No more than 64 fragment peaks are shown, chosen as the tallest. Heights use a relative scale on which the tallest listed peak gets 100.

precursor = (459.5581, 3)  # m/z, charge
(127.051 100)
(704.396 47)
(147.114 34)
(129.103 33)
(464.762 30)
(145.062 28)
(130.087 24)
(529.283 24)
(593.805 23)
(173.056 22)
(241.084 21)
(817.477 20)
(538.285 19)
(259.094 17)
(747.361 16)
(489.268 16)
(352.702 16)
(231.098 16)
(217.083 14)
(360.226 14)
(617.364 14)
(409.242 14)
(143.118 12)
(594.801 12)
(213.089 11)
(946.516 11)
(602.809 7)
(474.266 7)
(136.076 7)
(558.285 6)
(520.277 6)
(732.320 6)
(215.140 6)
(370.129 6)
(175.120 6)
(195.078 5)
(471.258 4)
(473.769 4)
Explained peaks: 129.103 = y1-18; 130.087 = y1-17; 145.062 = a2; 147.114 = y1; 173.056 = b2; 231.098 = internal EE-28; 241.084 = internal EE-18; 259.094 = internal EE; 352.702 = y6^2; 360.226 = y3; 409.242 = y7^2; 464.762 = y8-18^2; 471.258 = y4-18; 473.769 = y8^2; 489.268 = y4; 529.283 = y9-18^2; 538.285 = y9^2; 593.805 = y10-18^2; 602.809 = y10^2; 617.364 = y5; 704.396 = y6; 817.477 = y7; 946.516 = y8
Suggested sequence: GDEEELSKENVK
Match confidence: secure
Other contenders: none close
Molecular formula: C56H93N15O25; Theoretical neutral mass: 1375.6467 Da; Precursor neutral mass: 1375.652 Da; Residues whose order the peaks leave open: G1-D2, N10-V11

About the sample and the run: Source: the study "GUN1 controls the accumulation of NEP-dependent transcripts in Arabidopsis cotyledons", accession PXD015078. The sample is from Arabidopsis thaliana. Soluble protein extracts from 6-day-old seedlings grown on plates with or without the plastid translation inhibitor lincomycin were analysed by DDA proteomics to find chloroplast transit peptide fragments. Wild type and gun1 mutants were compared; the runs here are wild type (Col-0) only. Recorded for this sample: strain: Col-0; genotype: wild type; material: seedlings (cotyledons); treatment: none (no lincomycin); time: 6 days after sowing; extract: soluble protein fraction. The digesting enzyme was trypsin. Spectrometer: Q Exactive.